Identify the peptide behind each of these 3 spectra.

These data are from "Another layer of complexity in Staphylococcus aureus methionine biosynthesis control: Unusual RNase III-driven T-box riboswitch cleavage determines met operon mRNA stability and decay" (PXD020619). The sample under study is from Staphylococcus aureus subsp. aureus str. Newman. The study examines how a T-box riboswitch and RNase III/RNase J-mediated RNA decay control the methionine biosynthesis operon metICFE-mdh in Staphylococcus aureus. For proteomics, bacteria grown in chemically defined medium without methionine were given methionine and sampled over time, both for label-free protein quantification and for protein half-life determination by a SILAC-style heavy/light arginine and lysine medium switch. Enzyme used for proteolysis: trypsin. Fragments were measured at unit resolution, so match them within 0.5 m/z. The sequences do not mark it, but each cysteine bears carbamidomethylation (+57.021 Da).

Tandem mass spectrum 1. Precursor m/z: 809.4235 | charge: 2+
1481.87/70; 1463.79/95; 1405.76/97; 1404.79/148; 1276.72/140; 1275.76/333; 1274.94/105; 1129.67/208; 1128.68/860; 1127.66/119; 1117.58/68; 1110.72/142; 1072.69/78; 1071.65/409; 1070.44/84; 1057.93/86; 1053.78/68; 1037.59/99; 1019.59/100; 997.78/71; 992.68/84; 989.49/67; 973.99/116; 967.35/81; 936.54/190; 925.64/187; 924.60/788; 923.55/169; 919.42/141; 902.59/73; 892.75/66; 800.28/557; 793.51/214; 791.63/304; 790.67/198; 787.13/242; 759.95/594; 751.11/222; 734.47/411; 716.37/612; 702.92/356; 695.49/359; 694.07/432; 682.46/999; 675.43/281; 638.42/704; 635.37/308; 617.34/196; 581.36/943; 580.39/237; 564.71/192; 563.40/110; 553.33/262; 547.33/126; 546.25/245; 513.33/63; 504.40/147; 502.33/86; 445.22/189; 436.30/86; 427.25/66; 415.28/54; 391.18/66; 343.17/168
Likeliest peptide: VNEFGFIETPYR(+10.01)K(+8.01)
Assignment confidence: 99%
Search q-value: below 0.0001
From protein: DNA-directed RNA polymerase subunit beta (rpoB, A6QEJ4)
Location: 536-548
Annotated peaks: b3 at 343.17; b5 at 547.33; y4-H2O at 563.40; y4 at 581.36; y10(2+) at 638.42; y5 at 682.46; y11(2+) at 702.92; y12-H2O(2+) at 751.11; y12(2+) at 759.95; y6-H2O at 793.51; prec-H2O(2+) at 800.28; b8-NH3 at 919.42; y7 at 924.60; y7 13C at 925.64; b8 at 936.54; b9-H2O at 1019.59; b9 at 1037.59; y8-H2O at 1053.78; y8 at 1071.65; y8 13C at 1072.69; y9-H2O at 1110.72; b10-NH3 at 1117.58; y9 at 1128.68; y9 13C at 1129.67; y10 at 1275.76; y10 13C at 1276.72; y11 at 1404.79; y11 13C at 1405.76; b12 at 1463.79

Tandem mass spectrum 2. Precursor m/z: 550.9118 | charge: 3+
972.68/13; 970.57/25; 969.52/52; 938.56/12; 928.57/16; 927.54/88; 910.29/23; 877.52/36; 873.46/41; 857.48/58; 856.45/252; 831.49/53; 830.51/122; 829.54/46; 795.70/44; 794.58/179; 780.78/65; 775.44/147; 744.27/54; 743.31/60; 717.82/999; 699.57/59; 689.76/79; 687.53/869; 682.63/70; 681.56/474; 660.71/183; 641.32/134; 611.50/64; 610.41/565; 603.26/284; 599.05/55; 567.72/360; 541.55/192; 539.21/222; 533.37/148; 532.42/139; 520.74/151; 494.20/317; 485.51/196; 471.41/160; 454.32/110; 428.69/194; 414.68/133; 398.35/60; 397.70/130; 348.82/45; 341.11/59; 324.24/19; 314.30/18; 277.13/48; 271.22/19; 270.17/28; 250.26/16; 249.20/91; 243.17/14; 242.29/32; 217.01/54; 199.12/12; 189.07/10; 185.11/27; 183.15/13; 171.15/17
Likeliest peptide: TDNDAFGAYLHM(+15.99)GGR(+10.01)
Assignment confidence: 98%
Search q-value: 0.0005
From protein: Elongation factor Ts (tsf, A6QGF7)
Location: 148-162
Annotated peaks: y1 at 185.11; b2 at 217.01; y2 at 242.29; y6(2+) at 348.82; y9(2+) at 494.20; y10(2+) at 567.72; y11(2+) or b11(2+) at 603.26; y12(2+) at 660.71; y13(2+) at 717.82; y14(2+) at 775.44

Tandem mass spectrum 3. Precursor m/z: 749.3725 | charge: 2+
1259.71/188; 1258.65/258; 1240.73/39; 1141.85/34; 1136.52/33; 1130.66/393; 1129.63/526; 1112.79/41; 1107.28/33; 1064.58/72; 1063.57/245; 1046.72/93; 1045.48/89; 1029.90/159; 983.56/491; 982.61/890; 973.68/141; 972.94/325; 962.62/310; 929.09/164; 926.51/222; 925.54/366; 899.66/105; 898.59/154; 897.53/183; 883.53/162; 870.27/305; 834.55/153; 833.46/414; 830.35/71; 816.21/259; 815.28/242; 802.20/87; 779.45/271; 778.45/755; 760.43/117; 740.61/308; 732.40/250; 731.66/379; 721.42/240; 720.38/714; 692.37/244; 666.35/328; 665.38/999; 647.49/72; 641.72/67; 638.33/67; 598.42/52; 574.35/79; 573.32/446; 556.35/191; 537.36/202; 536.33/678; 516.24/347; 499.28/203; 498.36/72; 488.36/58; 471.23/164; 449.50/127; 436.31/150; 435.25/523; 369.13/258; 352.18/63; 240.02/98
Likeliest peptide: (+26.02)-VNEFGFIETPYR
Assignment confidence: 85%
Also possible: anything else 15%
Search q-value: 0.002
From protein: DNA-directed RNA polymerase subunit beta (rpoB, A6QEJ4)
Location: 536-547
Annotated peaks: b3-NH3 at 352.18; b3 at 369.13; y3 at 435.25; y3 13C at 436.31; a4 at 488.36; b4-H2O at 498.36; b4-NH3 at 499.28; b4 at 516.24; y4 at 536.33; y4 13C at 537.36; b5-NH3 or y9-H2O(2+) at 556.35; b5 at 573.32; b5 13C at 574.35; y5-H2O at 647.49; y5 at 665.38; y5 13C at 666.35; a6 at 692.37; b6 at 720.38; b6 13C at 721.42; prec-H2O(2+) at 740.61; y6-H2O at 760.43; y6 at 778.45; y6 13C at 779.45; b7 at 833.46; b7 13C at 834.55; y7 at 925.54; y7 13C at 926.51; b8 at 962.62; y8 at 982.61; y8 13C at 983.56; b9-H2O at 1045.48; b9 at 1063.57; b9 13C at 1064.58; y9 at 1129.63; y9 13C at 1130.66; y10-H2O at 1240.73; y10 at 1258.65; y10 13C at 1259.71